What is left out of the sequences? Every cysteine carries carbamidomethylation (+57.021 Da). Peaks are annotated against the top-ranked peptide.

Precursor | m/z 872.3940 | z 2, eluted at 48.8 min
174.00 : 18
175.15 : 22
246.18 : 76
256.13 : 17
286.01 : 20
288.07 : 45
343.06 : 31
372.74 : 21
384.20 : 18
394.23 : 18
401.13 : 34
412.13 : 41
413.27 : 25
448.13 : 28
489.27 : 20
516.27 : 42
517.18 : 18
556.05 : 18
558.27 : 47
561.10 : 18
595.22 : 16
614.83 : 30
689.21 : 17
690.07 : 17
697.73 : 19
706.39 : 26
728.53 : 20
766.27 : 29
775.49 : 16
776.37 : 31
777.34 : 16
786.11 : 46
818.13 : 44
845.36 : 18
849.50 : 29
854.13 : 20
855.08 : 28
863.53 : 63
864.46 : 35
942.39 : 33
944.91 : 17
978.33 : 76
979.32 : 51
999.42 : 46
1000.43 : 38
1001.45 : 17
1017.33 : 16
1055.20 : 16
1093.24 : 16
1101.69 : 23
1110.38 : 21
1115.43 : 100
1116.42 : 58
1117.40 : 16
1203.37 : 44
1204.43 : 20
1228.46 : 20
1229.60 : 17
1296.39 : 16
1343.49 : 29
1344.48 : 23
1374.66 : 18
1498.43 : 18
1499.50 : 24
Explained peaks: b1 at 174.00, y1 at 175.15, y2 at 246.18, b2 at 288.07, b3-NH3 at 384.20, b3 at 401.13, y4 at 448.13, b4 at 516.27, b4+i at 517.18, y9²⁺ at 558.27, y5 at 561.10, y10²⁺ at 614.83, y6 at 689.21, b6 at 766.27, y13²⁺ at 786.11, precursor-H2O²⁺ at 863.53, y8 at 978.33, y8+i at 979.32, y9 at 1115.43, y9+i at 1116.42, y10 at 1228.46, y10+i at 1229.60, b10 at 1296.39, y11 at 1343.49, y11+i at 1344.48, b12 at 1498.43
Top candidate: [Acetyl]-MNLDIHCEQLSDAR
Estimated probability: 99%
PTMs: acetylation on the N-terminus
Error: +1.1 ppm
Cleavages seen: 11 of 13
Observed mass: 1742.773 Da
Residues whose order the peaks leave open: C7-E8, S11-D12

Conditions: The sample analysed here came from Sus scrofa domesticus. The sample: material: articular cartilage explant; medium: SILAC DMEM with 10% dialyzed FBS, heavy arginine and lysine. Proteolytic enzyme: trypsin. Recorded with HCD fragmentation (instrument: Orbitrap Fusion Lumos). The fragment scans are low resolution (about ±0.5 m/z).